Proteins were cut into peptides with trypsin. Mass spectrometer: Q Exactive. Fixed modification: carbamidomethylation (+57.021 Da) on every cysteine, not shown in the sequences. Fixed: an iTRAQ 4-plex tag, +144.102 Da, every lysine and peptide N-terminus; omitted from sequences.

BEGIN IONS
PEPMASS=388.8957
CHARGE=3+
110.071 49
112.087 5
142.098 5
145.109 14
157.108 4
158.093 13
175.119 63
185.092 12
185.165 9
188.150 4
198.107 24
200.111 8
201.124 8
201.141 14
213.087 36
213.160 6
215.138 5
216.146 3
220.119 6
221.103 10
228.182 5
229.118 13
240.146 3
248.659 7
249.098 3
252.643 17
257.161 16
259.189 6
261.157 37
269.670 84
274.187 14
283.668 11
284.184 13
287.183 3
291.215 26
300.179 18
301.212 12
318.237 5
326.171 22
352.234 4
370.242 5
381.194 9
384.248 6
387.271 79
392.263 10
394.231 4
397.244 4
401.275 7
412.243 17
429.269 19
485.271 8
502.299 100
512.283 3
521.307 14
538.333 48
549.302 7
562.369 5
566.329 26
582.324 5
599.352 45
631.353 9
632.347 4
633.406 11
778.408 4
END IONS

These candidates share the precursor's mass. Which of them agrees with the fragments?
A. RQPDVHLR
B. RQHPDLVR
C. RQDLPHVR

B, which is RQHPDLVR. Matched b and y ions: 4 for A, 12 for B and 5 for C.

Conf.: very strong
Annotated peaks:
immonium H	110.07
immonium R-17	112.09
cleaved tag	145.11
y1-18	157.11
y1-17	158.09
y1	175.12
int. PD-28	185.09
int. LV-28	185.17
int. DL-28	201.12
int. PD	213.09
int. LV	213.16
b2^2	215.14
int. DL	229.12
y2-17	257.16
y2	274.19
b3^2	283.67
y5^2	300.18
b1	301.21
int. PDL	326.17
y3-17	370.24
b5-17^2	381.19
y3	387.27
a2	401.28
b2-17	412.24
b2	429.27
y4-17	485.27
y4	502.30
a3	538.33
b3-17	549.30
b3	566.33
y5-17	582.32
y5	599.35
b5	778.41